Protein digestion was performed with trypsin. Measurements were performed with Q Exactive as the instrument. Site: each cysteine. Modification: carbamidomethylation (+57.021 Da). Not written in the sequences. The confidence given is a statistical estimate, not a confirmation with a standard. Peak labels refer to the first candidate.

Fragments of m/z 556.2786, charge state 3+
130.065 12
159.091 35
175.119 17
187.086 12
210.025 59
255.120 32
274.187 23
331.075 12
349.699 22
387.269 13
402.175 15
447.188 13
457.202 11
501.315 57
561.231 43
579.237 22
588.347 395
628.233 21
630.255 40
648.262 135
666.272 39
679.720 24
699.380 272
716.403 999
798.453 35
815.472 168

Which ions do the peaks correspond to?
- immonium W, 159.09
- y1, 175.12
- y2, 274.19
- y6-H2O++, 349.70
- y3, 387.27
- b4-NH3, 447.19
- y4, 501.32
- b5-H2O, 561.23
- b5, 579.24
- y5, 588.35
- b6-H2O, 648.26
- b6, 666.27
- y6-NH3, 699.38
- y6, 716.40
- y7-NH3, 798.45
- y7, 815.47

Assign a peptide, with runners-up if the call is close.
QSFTDSWVQSNIVR (confident)